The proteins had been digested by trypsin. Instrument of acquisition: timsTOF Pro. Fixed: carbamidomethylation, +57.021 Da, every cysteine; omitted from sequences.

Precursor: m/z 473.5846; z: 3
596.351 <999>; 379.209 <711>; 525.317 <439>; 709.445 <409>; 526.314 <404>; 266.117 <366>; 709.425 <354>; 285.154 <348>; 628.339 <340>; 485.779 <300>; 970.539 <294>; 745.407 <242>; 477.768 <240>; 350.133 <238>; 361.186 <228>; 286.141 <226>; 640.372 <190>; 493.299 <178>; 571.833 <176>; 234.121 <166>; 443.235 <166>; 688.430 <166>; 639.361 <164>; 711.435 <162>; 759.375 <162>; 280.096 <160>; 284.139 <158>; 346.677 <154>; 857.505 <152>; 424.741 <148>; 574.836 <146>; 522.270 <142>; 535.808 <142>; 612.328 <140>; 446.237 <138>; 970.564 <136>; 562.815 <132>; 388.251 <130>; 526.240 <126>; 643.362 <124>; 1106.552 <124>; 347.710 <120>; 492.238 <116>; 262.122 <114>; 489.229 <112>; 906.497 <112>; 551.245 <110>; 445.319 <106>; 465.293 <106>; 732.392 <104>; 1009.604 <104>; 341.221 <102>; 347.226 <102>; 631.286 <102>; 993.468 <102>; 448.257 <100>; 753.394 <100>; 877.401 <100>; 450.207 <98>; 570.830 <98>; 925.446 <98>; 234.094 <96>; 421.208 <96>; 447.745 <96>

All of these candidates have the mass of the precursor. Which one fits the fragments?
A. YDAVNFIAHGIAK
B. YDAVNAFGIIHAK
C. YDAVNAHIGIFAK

It's A: YDAVNFIAHGIAK.

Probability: 0.99
Ion assignments:
internal-AVN	285.154
internal-DAV	286.141
b(3)	350.133
internal-VNF	361.186
internal-IAHG	379.209
y(4)	388.251
internal-NFIA	446.237
y(9)(2+)	485.779
y(5)	525.317
y(11)(2+)	570.830
y(6)	596.351
y(12)(2+)	628.339
y(7)	709.445
b(8)-NH3	877.401
y(9)	970.539